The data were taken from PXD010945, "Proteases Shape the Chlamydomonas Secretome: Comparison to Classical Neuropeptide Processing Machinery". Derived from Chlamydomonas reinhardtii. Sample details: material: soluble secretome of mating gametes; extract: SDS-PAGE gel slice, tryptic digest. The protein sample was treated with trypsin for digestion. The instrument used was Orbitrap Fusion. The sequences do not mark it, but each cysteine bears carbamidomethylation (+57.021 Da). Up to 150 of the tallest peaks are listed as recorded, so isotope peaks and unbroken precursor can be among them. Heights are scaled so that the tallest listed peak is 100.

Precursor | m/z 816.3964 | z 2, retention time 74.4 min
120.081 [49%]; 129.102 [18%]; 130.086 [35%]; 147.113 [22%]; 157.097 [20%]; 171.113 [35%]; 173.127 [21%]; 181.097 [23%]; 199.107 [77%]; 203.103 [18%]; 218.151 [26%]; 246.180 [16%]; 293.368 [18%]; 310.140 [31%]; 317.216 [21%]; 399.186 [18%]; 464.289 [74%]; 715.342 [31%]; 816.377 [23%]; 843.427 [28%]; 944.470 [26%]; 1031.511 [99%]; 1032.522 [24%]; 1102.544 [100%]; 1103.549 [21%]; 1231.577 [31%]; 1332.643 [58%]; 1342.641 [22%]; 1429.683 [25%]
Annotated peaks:
147.113 → y1+ +K
246.180 → y2+ +V
317.216 → y3+ +A
464.289 → y4+ +F
843.427 → y7+ +TYD
944.470 → y8+ +T
1031.511 → y9+ +S
1102.544 → y10+ +A
1231.577 → y11+ +E
1332.643 → y12+ +T
1429.683 → y13+ +P
715.342 → y13++
203.103 → b2+ +TT
129.102 → y1-H2O+
130.086 → y1-NH3+
171.113 → int. AV
181.097 → int. TP-H2O
199.107 → int. TP
399.186 → int. PTEA
120.081 → imm(F)
1032.522 → y9+ isotope
1103.549 → y10+ isotope
Top hit: TTPTEASTTYDFAVK 99%
Modified residues: none
Calculated monoisotopic mass: 1630.7726 Da
Mass error: +3.4 ppm
Explained intensity: 84%
Cleavages seen: 11 of 14
Organism: Chlamydomonas reinhardtii